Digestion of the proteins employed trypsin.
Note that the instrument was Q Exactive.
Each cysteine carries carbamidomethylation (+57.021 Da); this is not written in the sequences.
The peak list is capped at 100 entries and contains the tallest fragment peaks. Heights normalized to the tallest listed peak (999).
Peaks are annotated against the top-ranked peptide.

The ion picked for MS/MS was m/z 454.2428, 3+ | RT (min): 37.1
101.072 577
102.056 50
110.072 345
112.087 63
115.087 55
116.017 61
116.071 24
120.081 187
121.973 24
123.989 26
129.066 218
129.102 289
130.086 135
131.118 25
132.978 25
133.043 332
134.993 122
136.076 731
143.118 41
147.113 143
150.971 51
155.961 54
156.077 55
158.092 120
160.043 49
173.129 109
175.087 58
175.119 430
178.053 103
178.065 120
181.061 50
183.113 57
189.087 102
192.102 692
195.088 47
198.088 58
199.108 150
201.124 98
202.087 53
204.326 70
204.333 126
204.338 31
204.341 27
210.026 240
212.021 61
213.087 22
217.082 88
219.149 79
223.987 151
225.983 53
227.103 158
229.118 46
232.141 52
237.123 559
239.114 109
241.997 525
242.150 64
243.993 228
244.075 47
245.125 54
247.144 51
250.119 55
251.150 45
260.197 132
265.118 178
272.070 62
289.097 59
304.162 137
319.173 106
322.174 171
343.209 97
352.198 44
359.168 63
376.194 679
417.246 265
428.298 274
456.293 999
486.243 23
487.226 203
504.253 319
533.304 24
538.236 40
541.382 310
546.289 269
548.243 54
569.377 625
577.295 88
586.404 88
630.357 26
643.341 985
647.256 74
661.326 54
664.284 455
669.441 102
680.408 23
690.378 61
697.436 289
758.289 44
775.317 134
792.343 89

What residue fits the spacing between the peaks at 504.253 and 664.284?
The distance between the peaks is 160.031, which fits the residue mass of cysteine (C) with carbamidomethylation, 160.031.

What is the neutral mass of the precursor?
Neutral mass = 3 × (m/z − 1.00728) = 1359.707 Da.

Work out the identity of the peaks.
b4 at 456.293, y4 at 376.194, b5 at 569.377, immonium Q at 101.072, y6 at 664.284, y1 at 175.119, immonium C(cam) at 133.043, y5 at 504.253, a5 at 541.382, b6 at 697.436, a4 at 428.298, y5-NH3 at 487.226, b2-NH3(2+) at 120.081, y7-NH3 at 775.317, y1-NH3 at 158.092, y3 at 319.173, a6 at 669.441, b3 at 343.209, y7 at 792.343, y6-NH3 at 647.256, immonium R-NH3 at 112.087, y4-NH3 at 359.168, y2-NH3 at 245.125, b6-NH3 at 680.408, y5-H2O at 486.243

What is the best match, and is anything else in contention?
RVSLLQCQGGSR, very strong

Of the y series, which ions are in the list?
y1, y3, y4, y5, y6 and y7.

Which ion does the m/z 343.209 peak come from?
m/z 343.209 = b3; the first 3 residues (RVS), charge 1+.

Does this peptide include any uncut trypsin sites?
The sequence shows 1: after R1.

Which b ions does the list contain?
b3, b4, b5 and b6.